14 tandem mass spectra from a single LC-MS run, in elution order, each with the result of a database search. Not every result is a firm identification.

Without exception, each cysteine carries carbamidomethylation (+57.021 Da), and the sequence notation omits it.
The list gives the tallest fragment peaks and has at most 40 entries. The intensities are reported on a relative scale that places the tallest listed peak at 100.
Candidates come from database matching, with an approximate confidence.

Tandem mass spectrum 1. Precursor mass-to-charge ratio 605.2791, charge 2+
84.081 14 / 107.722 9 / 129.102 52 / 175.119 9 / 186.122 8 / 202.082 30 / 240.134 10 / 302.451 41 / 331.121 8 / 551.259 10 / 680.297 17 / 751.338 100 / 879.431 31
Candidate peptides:
- SNEKAEEW[Trp->Kynurenin]GR: 85%
Mods: oxidation to kynurenine on W8
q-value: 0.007
Labelled peaks: imm(K-NH3) at 84.081, y1 at 175.119, b2 at 202.082, b3 at 331.121, y4 at 551.259, y5 at 680.297, y6 at 751.338, y7 at 879.431

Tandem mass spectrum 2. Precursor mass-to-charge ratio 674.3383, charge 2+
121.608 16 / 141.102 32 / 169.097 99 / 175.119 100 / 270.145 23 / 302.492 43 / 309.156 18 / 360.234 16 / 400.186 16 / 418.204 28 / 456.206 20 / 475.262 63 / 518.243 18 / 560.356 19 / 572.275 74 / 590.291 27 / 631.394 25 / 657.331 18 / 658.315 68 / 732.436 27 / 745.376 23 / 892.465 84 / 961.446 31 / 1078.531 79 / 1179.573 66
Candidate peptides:
- [Delta:H(2)C(2)]-AATGECTATVGKR: 85%
Mods: an acetaldehyde adduct on the N-terminus
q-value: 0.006
Labelled peaks: a2 at 141.102, b2 at 169.097, y1 at 175.119, b3 at 270.145, b4-H2O at 309.156, y3 at 360.234, b5 at 456.206, y5 at 560.356, y11^2 at 590.291, y6 at 631.394, y7 at 732.436, y8 at 892.465, y10 at 1078.531, y11 at 1179.573

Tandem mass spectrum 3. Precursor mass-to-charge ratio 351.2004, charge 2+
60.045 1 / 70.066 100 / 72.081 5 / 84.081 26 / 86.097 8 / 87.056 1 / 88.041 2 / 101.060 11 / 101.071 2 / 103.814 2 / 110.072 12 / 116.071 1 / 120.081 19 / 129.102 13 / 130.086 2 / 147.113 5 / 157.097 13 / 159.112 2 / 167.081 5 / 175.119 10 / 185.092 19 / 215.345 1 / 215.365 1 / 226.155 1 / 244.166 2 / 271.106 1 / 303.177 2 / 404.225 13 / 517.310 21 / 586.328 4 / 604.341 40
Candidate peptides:
- PSLTGAR: 90%
Mods: none
Labelled peaks: imm(S) at 60.045, imm(P) at 70.066, imm(L/I) at 86.097, a2 at 157.097, b2-H2O at 167.081, y1 at 175.119, b2 at 185.092, y3 at 303.177, y4 at 404.225, y5 at 517.310, y6-H2O at 586.328, y6 at 604.341

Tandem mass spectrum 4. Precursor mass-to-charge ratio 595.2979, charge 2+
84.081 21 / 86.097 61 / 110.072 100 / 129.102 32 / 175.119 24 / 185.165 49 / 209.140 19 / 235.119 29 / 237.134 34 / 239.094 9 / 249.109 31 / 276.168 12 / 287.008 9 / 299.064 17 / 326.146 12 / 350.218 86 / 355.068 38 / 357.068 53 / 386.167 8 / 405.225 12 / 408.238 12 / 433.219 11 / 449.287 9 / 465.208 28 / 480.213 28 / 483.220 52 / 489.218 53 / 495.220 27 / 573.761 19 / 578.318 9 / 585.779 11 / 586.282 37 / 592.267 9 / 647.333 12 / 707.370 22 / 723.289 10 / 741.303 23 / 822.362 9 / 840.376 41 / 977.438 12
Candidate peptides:
- LVHVEEPHTE: 99%
Mods: none
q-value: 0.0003
Labelled peaks: imm(L/I) at 86.097, imm(H) at 110.072, a2 at 185.165, int(VH-CO) at 209.140, int(PH) at 235.119, int(VH) at 237.134, y2 at 249.109, b3 at 350.218, y3 at 386.167, b4 at 449.287, y4-H2O at 465.208, y8-H2O^2 at 480.213, y4 at 483.220, y8^2 at 489.218, int(HVEE) at 495.220, precursor-H2O^2 at 586.282, b6 at 707.370, y6-H2O at 723.289, y6 at 741.303, y7-H2O at 822.362, y7 at 840.376, y8 at 977.438

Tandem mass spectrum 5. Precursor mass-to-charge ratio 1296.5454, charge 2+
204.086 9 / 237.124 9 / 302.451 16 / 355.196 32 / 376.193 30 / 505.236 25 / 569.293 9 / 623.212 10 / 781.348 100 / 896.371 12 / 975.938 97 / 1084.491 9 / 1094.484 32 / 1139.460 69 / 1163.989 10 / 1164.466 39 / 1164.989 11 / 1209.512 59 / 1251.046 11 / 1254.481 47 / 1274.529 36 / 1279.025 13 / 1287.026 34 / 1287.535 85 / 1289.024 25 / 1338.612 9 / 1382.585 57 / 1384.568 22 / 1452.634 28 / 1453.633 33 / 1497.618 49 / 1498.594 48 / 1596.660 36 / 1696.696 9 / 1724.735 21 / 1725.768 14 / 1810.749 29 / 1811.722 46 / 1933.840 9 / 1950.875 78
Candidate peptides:
- TYCSEPEKVDKDNEDFQ[Deamidated]ESNR as its M+1 isotope: 90%
Mods: deamidation on Q17
Labelled peaks: a2 at 237.124, int(PEK) at 355.196, y3 at 376.193, y4 at 505.236, int(PEKVD) at 569.293, b5-H2O at 623.212, y6 at 781.348, y7 at 896.371, y16^2 at 975.938, b9 at 1094.484, y9 at 1139.460, y19^2 at 1163.989, b10 at 1209.512, y10 at 1254.481, precursor-H2O^2 at 1287.026, precursor-NH3^2 at 1287.535, y11 at 1382.585, b12 at 1452.634, b12 13C at 1453.633, y12 at 1497.618, y13 at 1596.660, b15 at 1810.749, y16-NH3 at 1933.840, y16 at 1950.875

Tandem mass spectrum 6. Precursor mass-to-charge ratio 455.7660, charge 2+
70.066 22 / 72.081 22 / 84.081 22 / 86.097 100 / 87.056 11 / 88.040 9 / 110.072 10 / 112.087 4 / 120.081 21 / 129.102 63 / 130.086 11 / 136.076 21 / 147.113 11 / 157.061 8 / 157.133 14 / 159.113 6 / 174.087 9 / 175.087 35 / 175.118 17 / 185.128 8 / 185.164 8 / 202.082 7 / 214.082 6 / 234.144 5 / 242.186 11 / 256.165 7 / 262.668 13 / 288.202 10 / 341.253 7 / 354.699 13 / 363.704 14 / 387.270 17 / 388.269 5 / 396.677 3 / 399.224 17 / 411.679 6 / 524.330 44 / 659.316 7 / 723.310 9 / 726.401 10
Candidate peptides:
- IAW[Oxidation]HVIR: 75%
Labelled peaks: imm(V) at 72.081, imm(L/I) at 86.097, imm(H) at 110.072, imm(R-NH3) at 112.087, a2 at 157.133, y1 at 175.118, b2 at 185.128, y4^2 at 262.668, y2 at 288.202, y5^2 at 363.704, y3 at 387.270, y6^2 at 399.224, y4 at 524.330, y5 at 726.401

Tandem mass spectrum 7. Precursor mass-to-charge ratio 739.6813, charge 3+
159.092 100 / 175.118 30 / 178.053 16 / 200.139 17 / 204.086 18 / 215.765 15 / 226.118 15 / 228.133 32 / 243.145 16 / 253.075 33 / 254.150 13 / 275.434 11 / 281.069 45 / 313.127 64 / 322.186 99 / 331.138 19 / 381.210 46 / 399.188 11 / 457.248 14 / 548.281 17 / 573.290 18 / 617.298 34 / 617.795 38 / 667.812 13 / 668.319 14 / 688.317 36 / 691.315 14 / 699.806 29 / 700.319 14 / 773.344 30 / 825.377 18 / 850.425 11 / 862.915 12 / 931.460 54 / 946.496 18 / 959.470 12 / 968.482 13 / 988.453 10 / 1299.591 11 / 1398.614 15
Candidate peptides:
- GSWVNKFPVEM[Oxidation]THN[Deamidated]HNFR: 60%
- GSWVNKFPVEM[Oxidation]THNHN[Deamidated]FR: 30%
Labelled peaks (first sequence): imm(W) at 159.092, y1 at 175.118, int(NK) at 243.145, b3-H2O at 313.127, y2 at 322.186, b3 at 331.138, y4 at 573.290, y11-CH4SO^2 at 667.812, y11-CH4SO^2 13C at 668.319, y5 at 688.317, y11^2 at 699.806, y12^2 at 773.344, y6 at 825.377, y11 at 1398.614

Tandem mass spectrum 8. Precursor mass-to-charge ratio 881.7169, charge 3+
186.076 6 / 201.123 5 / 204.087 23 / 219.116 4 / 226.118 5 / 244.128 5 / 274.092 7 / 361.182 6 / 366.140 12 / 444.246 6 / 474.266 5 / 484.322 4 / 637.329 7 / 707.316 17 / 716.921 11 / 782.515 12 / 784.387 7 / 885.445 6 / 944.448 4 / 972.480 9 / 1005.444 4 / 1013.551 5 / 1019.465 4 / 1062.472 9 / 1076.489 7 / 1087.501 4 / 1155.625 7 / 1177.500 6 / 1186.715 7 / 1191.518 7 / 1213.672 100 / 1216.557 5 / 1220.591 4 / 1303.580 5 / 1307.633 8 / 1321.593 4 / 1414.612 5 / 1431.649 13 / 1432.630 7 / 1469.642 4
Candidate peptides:
- DKATFGCHDGYSLDGPEEIE[Methyl]CTK: 10%
- DKATFGCHDGYSLDGPE[Methyl]EIECTK: 10%
- DKATFGCHDGYSLDGPEE[Methyl]IECTK: 10%
- DKATFGCHDGYSLD[Methyl]GPEEIECTK: 5%
Labelled peaks (first sequence): b2-H2O at 226.118, b2 at 244.128, y8 at 1019.465, y9 at 1076.489, y10 at 1191.518

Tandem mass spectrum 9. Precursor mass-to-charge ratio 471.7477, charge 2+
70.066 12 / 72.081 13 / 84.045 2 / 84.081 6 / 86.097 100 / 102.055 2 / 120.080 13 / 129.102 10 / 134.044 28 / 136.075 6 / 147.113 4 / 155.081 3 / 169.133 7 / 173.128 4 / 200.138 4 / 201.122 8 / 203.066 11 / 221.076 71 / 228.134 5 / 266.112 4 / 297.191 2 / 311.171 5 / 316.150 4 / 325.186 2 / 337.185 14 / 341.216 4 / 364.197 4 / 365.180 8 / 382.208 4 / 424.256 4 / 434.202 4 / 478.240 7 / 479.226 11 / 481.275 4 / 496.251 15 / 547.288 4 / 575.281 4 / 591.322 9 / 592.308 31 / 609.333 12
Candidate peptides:
- QGPVNLLSD: 99%
Mods: none
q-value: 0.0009
Labelled peaks: imm(P) at 70.066, imm(V) at 72.081, imm(Q-NH3) at 84.045, imm(L/I) at 86.097, y1 at 134.044, int(GP) at 155.081, int(LS-CO) at 173.128, int(NL-CO) at 200.138, int(LS) at 201.122, y2-H2O at 203.066, y2 at 221.076, int(NL) at 228.134, b3-NH3 at 266.112, int(PVN) at 311.171, y3-H2O at 316.150, int(NLL) at 341.216, b4-H2O at 364.197, b4-NH3 at 365.180, b4 at 382.208, int(PVNL) at 424.256, b5-H2O at 478.240, b5-NH3 at 479.226, b5 at 496.251, b6-H2O at 591.322, b6-NH3 at 592.308, b6 at 609.333

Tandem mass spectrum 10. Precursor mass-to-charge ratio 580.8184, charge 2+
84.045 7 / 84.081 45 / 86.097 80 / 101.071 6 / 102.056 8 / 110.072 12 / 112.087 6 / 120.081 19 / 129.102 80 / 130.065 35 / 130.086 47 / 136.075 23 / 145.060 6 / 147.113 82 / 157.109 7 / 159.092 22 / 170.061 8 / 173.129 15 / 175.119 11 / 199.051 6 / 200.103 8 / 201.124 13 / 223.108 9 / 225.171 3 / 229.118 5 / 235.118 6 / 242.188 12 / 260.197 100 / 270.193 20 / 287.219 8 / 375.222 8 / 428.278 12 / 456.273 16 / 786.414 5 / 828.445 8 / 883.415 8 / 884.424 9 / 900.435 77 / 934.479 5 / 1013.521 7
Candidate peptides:
- EKERELDIK as its M+1 isotope: 50%
Labelled peaks: imm(E-H2O) at 84.045, imm(K-NH3) at 84.081, imm(L/I) at 86.097, a1 at 102.056, imm(R-NH3) at 112.087, y1-H2O at 129.102, y1-NH3 at 130.086, y1 at 147.113, int(LD-CO) at 201.124, int(LD) at 229.118, y2 at 260.197, y3 at 375.222, b7-NH3 at 883.415, b7-NH3 13C at 884.424, b7 at 900.435, b8 at 1013.521

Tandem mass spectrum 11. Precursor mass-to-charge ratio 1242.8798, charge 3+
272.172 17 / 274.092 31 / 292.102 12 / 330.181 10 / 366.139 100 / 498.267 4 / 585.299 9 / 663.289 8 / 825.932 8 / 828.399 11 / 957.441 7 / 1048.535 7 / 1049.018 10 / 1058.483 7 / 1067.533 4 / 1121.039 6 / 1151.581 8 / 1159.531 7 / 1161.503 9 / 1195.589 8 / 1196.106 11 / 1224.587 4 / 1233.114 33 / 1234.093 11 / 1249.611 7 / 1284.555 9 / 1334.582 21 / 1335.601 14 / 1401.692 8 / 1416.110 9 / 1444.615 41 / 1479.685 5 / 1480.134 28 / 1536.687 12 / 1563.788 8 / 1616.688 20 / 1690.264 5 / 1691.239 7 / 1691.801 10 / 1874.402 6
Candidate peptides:
- LSFFCLAGYTTESGRQEEQ[Deamidated]TTCTTEGWSPEPR: 20%
- LSFFCLAGYTTESGRQ[Deamidated]EEQTTCTTEGWSPEPR: 20%
Labelled peaks (first sequence): y2 at 272.172, b3-H2O at 330.181, y4 at 498.267, y5 at 585.299, y7 at 828.399, y8 at 957.441, y9 at 1058.483, y10 at 1159.531, b22^2 at 1284.555, y23^2 at 1334.582, y24^2 at 1416.110, y25^2 at 1444.615, y26^2 at 1480.134, y27^2 at 1536.687, y28^2 at 1616.688

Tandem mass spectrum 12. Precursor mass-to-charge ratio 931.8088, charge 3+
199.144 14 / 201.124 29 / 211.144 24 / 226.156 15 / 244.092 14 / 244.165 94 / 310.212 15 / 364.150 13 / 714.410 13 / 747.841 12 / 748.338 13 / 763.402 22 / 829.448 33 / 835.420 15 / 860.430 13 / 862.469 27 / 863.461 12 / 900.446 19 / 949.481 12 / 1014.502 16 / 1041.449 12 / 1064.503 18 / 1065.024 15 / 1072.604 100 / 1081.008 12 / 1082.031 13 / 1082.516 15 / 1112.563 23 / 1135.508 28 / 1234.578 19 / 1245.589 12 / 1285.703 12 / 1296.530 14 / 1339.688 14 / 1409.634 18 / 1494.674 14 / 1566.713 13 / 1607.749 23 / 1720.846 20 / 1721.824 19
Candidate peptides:
- VVSMDENFHPLN[Ammonia-loss]ELIPLVYIQDPK: 25%
- VVSMDEN[Ammonia-loss]FHPLNELIPLVYIQDPK: 10%
Labelled peaks (first sequence): b2 at 199.144, y2-H2O at 226.156, y2 at 244.165, int(PLV) at 310.212, y12^2 at 714.410, b13^2 at 748.338, y6 at 763.402, y7 at 862.469, b9-H2O at 1041.449, y9 at 1072.604, b15 at 1721.824

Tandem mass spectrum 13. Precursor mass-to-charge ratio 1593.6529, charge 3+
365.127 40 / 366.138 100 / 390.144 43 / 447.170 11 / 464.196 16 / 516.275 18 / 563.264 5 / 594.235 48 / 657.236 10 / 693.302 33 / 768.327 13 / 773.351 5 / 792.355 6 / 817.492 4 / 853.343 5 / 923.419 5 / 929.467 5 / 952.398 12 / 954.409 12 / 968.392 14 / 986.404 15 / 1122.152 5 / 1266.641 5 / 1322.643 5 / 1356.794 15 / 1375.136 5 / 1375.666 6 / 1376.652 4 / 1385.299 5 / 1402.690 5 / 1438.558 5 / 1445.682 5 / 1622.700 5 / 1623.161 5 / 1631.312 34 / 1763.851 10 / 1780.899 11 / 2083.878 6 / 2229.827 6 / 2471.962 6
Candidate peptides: no peptide assigned

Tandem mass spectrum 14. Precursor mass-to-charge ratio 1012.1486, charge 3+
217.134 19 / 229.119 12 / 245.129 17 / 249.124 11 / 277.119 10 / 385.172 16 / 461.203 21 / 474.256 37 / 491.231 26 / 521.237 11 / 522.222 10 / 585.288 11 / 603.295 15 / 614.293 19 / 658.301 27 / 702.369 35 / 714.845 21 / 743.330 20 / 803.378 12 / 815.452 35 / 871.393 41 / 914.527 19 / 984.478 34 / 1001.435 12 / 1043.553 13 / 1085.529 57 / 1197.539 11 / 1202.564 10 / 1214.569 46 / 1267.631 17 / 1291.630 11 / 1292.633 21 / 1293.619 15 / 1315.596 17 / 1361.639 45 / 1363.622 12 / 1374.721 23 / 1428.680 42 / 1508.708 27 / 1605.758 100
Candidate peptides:
- YDKNQ[Deamidated]DVHSINLPFFETLQEYFER as its M+1 isotope: 90%
Mods: deamidation on Q5
Labelled peaks: int(PF-CO) at 217.134, int(PF) at 245.129, int(FE-CO) at 249.124, int(FE) at 277.119, b4 at 521.237, y4 at 614.293, b11^2 at 658.301, b12^2 at 714.845, y5 at 743.330, y12^2 at 803.378, y6 at 871.393, y7 at 984.478, b8 at 1001.435, y8 at 1085.529, y9-NH3 at 1197.539, y9 at 1214.569, b11 at 1315.596, y10 at 1361.639, b12 at 1428.680, y11 at 1508.708, y12 at 1605.758

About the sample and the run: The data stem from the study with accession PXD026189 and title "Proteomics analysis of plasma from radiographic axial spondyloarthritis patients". Source species: Homo sapiens. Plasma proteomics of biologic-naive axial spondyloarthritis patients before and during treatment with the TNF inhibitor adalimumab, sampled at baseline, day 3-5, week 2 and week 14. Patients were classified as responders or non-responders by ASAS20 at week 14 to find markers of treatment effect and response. Sample conditions: material: depleted plasma; treatment: adalimumab; clinical group: axial spondyloarthritis, non-responder. Enzyme used for proteolysis: trypsin. MS instrument: Q Exactive HF.